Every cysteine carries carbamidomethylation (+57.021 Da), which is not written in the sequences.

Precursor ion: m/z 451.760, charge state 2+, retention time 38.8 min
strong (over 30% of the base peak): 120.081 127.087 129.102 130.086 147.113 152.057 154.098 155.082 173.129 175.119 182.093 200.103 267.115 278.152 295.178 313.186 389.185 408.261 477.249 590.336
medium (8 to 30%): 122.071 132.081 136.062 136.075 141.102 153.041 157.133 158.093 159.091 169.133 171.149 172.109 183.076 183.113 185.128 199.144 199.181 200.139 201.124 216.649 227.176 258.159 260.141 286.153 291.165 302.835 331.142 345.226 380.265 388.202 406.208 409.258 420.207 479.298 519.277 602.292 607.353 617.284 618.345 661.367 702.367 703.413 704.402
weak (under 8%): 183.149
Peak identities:
147.113: y1
278.152: y2
406.208: y3
477.249: y4
590.336: y5
703.413: y6
200.103: b2
313.186: b3
129.102: y1-H2O
130.086: y1-NH3
260.141: y2-H2O
388.202: y3-H2O
389.185: y3-NH3
182.093: b2-H2O
183.076: b2-NH3
295.178: b3-H2O
408.261: b4-H2O
479.298: b5-H2O
607.353: b6-H2O
172.109: a2
331.142: AQM internal
Ranking: {"QALLAQMK": "near certain"}
PTMs: none
Elemental formula: C39H71N11O11S
Protein: Xaa-Pro aminopeptidase (pepP, B4F0P2)
Protein positions: 11-18
Neutral mass: 901.505 Da

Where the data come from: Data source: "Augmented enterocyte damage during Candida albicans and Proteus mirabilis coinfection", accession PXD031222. The study covers Candida albicans and Proteus mirabilis HI4320. Sample conditions: strain: HI4320; medium: KBM cell culture medium; treatment: none (unconditioned medium); time: 5 h. Proteolysis: trypsin. Source instrument: Q Exactive HF.